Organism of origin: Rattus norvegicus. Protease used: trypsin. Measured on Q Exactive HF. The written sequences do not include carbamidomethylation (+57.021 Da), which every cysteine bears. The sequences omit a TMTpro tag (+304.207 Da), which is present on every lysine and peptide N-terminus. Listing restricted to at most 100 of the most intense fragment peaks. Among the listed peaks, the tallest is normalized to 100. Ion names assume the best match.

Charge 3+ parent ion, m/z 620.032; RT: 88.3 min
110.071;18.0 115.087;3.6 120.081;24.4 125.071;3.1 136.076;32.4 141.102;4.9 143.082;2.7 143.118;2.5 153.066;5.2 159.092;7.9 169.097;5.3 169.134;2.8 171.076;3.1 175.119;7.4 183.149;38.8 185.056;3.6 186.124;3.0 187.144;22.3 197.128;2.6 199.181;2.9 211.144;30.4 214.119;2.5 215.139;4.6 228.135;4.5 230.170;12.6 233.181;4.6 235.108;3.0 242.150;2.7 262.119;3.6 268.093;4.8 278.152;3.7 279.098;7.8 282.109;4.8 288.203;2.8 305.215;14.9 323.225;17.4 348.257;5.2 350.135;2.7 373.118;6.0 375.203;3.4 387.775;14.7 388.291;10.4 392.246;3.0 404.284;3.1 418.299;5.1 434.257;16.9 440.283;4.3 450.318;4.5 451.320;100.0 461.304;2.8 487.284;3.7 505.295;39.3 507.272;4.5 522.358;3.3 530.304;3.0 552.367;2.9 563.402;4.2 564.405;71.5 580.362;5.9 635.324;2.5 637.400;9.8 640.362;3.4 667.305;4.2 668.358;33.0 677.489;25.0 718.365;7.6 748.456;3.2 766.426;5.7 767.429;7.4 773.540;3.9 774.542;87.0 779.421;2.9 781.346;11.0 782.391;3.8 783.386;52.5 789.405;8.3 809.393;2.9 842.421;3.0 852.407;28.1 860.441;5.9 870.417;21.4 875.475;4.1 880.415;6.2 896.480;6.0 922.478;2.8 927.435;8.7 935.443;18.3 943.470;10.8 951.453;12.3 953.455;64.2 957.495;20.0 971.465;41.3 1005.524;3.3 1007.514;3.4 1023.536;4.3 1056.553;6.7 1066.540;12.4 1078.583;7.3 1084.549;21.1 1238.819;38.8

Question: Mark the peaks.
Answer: imm(Y) 136.076; internal-LP-CO 183.149; internal-TL-CO 187.144; internal-TL-H2O 197.128; internal-LP 211.144; internal-TL 215.139; internal-AY 235.108; internal-YD 279.098; whole tag 305.215; internal-AYD 350.135; y4++ 387.775; b1 434.257; y1 451.320; b2-H2O 487.284; b2 505.295; y2 564.405; a3 640.362; b3 668.358; y3 677.489; y4 774.542; b4 783.386; a5 842.421; b5-H2O 852.407; b5 870.417; a6 943.470; b6-H2O 953.455; b6 971.465; a7 1056.553; b7-H2O 1066.540; b7 1084.549

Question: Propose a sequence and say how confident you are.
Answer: EAYDSTLPLIK (prob. 99%)

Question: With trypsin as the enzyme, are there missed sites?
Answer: It has none.

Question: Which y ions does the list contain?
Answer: y1, y2, y3 and y4.

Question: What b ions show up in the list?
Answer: b1, b2, b3, b4, b5, b6 and b7.